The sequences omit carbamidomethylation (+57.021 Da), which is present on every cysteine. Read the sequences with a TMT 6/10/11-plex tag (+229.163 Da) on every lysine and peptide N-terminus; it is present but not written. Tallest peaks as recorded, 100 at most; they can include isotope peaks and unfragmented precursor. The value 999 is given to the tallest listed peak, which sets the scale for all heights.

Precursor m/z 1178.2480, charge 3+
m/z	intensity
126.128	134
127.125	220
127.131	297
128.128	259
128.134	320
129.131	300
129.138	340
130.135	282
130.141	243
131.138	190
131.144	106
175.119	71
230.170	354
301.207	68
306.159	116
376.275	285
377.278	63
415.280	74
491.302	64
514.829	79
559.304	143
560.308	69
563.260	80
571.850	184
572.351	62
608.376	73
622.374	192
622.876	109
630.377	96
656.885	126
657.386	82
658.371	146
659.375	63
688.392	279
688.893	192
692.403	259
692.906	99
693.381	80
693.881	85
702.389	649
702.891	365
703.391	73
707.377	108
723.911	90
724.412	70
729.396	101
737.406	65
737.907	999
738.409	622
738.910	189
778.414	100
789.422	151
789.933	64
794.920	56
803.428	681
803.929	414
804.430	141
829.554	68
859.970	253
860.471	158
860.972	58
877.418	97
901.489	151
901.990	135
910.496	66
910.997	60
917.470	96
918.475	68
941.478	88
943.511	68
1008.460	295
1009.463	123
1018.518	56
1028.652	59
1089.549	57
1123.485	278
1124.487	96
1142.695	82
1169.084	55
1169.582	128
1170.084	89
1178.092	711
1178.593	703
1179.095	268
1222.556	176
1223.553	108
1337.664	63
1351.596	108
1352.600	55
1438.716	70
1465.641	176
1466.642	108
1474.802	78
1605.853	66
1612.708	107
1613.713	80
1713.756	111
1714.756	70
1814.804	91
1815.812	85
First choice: LKEAQNTCAMLTTFNEVDMSNIQEMR
How sure: near certain
PTMs: only the fixed ones; Molecular formula: C142[13C]8H248N38[15N]2O49S4; Calculated monoisotopic mass: 3531.7236 Da; Error: -0.4 ppm; Explained intensity: 69%; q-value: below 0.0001; Protein match: Dihydrolipoyllysine-residue succinyltransferase component of 2-oxoglutarate dehydrogenase complex, mitochondrial (Dlst, Q9D2G2); Organism: Mus musculus; Precursor neutral mass: 3531.722 Da; Stretches of unproven order: L1-E3, A4-Q5, S20-I22, Q23-E24
Interpreted peaks: b9^2 737.907, b10^2 803.428, b8^2 702.389, b9^2+i 738.409, b10^2+i 803.929, b8^2+i 702.891, tag ion 230.170, reporter ion 129.138, reporter ion 128.134, reporter ion 129.131, reporter ion 127.131, y8 1008.460, reporter ion 130.135, y9 1123.485, reporter ion 128.128, b11^2 859.970, reporter ion 130.141, reporter ion 127.125, b7^2 622.374, reporter ion 131.138, b9^2+2i 738.910, b6^2 571.850, y10 1222.556, y12 1465.641, b11^2+i 860.471, b12-H2O^2 901.489, b10^2+2i 804.430, b12-H2O^2+i 901.990, reporter ion 126.128, y8+i 1009.463, y2 306.159, y14 1713.756, b7^2+i 622.876, y10+i 1223.553, y11 1351.596, y12+i 1466.642, y13 1612.708, reporter ion 131.144, b9-NH3^2 729.396, y7 877.418, y9+i 1124.487, y15 1814.804, b8-NH3^2 693.881, y15+i 1815.812, b6 1142.695, y13+i 1613.713, y4 563.260, b8-H2O^2 693.381, b5^2 514.829, b9 1474.802, b3^2 415.280, b8^2+2i 703.391, y1 175.119, y14+i 1714.756, b3 829.554, b12^2 910.496, b10 1605.853, b6^2+i 572.351, b12^2+i 910.997, b5 1028.652, b11^2+2i 860.972, b10-NH3^2 794.920, y11+i 1352.600

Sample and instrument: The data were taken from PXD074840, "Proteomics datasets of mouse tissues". Sample from Mus musculus. Experimental condition: strain: C57BL/6N; sex: male and female mixed in TMT set. The protease here was trypsin. Instrument and fragmentation method: Orbitrap Exploris 240, HCD.